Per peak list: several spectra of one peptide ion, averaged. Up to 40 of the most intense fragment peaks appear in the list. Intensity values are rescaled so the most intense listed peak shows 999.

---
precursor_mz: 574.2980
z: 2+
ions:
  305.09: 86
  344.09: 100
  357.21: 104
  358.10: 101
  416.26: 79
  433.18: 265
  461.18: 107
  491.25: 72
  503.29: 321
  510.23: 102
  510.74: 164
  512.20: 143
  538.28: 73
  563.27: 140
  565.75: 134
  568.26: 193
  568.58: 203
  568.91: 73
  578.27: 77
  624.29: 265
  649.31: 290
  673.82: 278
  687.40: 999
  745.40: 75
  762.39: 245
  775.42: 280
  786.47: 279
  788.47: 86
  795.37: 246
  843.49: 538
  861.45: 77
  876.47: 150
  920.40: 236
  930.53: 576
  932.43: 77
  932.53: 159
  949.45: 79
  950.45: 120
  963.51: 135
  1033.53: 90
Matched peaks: 305.09 b3, 344.09 b4-H2O, 357.21 int(SGVI), 416.26 y4, 433.18 a5, 461.18 b5, 503.29 y5, 687.40 y7, 786.47 y8, 843.49 y9, 930.53 y10
Top candidate: GC[+57.0215]SGVIASGALR (99%)
Mods: carbamidomethylation on C2; Formula: C46H82N16O16S; Monoisotopic mass: 1146.5815 Da; Order not fixed by the main ion series: G1-C2, I6-A7, G9-R12

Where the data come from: The origin of the sample is Zea mays. Note that fragmentation was by CID.